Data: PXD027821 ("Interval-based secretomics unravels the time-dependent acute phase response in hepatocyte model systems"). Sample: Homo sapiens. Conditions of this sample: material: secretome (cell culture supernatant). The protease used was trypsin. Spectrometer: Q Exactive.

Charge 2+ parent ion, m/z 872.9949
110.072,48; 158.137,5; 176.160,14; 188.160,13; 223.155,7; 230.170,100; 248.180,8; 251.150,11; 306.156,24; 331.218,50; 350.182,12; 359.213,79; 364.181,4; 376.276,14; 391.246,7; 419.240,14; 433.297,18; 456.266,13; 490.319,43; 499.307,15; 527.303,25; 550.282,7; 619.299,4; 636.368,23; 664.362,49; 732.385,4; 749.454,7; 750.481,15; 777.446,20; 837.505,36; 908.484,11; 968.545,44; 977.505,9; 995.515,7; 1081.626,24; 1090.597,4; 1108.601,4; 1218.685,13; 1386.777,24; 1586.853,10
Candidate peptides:
  [TMT6plex]-EPAHLMSLFGGK[TMT6plex]	almost certain, 99%
Modified residues: a TMT 6/10/11-plex tag on the N-terminus and a TMT 6/10/11-plex tag on K12 | Precursor mass error: +0.3 ppm | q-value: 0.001 | Precursor neutral mass: 1743.975 Da | Order not shown by the fragments: none
Peak assignments: y1 +K[TMT6plex] at 376.276, y2 +G at 433.297, y3 +G at 490.319, y6 +SLF at 837.505, y7 +M at 968.545, y8 +L at 1081.626, y9 +H at 1218.685, y11 +PA at 1386.777, b1 +[TMT6plex]-E at 359.213, b2 +P at 456.266, b3 +A at 527.303, b4 +H at 664.362, b5 +L at 777.446, b6 +M at 908.484, b7 +S at 995.515, b8 +L at 1108.601, b7-18 at 977.505, b8-18 at 1090.597, a1 at 331.218, a3 at 499.307, a4 at 636.368, a5 at 749.454, HL-28 internal at 223.155, HL internal at 251.150, PAH internal at 306.156, PAHL internal at 419.240, PAHLM internal at 550.282, immonium H at 110.072, cleaved tag at 230.170